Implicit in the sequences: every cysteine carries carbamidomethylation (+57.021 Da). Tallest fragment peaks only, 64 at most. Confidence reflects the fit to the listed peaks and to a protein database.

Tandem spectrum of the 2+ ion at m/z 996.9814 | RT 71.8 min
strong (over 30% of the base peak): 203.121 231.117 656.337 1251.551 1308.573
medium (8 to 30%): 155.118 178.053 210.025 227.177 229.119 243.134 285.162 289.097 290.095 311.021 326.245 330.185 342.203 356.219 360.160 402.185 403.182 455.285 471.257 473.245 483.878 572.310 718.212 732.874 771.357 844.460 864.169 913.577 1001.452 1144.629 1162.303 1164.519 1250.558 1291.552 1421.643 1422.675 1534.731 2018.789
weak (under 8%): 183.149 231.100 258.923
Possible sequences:
1. VMVELLGSYTEDNASQAR(+10.01) (confident)
PTMs: a heavy SILAC label on R18; Molecular formula: C77[13C]6H135N19[15N]4O31S; Monoisotopic mass: 1991.9498 Da; Source protein: Eukaryotic translation initiation factor 3 subunit M (EIF3M, Q7L2H7); Residues: 184-201; Taxon: Homo sapiens; Neutral mass: 1991.948 Da; Order not shown by the fragments: V1-M2, T10-E11, N13-A14, S15-R18
Marked peaks: 471.26 y4, 656.34 y6 +NA, 771.36 y7 +D, 1001.45 y9 +TE, 1164.52 y10 +Y, 1251.55 y11 +S, 1308.57 y12 +G, 1421.64 y13 +L, 1534.73 y14 +L, 231.12 b2 +VM, 330.19 b3 +V, 572.31 b5 +EL, 1291.55 y12-NH3, 203.12 a2, 227.18 int LL, 229.12 int VE, 231.10 int TE, 243.13 int EL, 342.20 int VEL, 356.22 int ELL, 360.16 int MVE, 455.29 int VELL, 473.25 int MVEL

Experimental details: organism=Homo sapiens. Recorded for this sample: strain: HEK293; material: cells; extract: streptavidin pulldown; silac mix: light naive cells vs heavy SBP-tagged eIF4A1-expressing cells. Proteins were cut into peptides with trypsin. The mass spectrometer was Q Exactive.